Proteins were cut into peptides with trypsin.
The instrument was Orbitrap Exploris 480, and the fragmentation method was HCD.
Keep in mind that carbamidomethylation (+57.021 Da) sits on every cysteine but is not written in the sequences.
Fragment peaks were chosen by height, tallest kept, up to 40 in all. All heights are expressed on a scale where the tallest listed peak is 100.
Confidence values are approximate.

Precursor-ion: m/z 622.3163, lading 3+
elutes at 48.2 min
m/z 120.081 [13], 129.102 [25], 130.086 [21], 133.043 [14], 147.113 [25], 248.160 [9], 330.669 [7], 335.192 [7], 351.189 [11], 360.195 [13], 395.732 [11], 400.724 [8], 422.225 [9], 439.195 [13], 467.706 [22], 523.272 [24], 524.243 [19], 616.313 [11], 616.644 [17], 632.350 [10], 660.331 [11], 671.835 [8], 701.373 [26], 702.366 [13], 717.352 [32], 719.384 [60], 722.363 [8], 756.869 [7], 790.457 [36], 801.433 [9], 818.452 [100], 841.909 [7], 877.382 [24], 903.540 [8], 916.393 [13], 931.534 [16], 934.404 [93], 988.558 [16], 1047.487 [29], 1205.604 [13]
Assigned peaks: 129.102: y1-H2O, 130.086: y1-NH3, 133.043: immonium C(cam), 147.113: y1, 248.160: y2, 330.669: y6(2+), 335.192: y3, 351.189: b6-H2O(2+), 360.195: b6(2+), 400.724: b7-H2O(2+), 422.225: y4, 439.195: y8(2+), 467.706: y9(2+), 523.272: y5, 524.243: y10(2+), 616.313: p-H2O(3+), 616.644: p-NH3(3+), 632.350: b5, 660.331: y6, 671.835: b12(2+), 701.373: b6-H2O, 717.352: y7, 719.384: b6, 722.363: b13(2+), 756.869: b14-H2O(2+), 790.457: a7, 818.452: b7, 877.382: y8, 903.540: a8, 916.393: y9-H2O, 931.534: b8, 934.404: y9, 988.558: b9, 1047.487: y10, 1205.604: b11
Best candidate: QYRALSVLGCGHTSSTK (99%)
Mods: only the fixed ones | Theoretical neutral mass: 1863.9261 Da | Mass error: +0.5 ppm | Backbone bonds with an ion: 12 of 16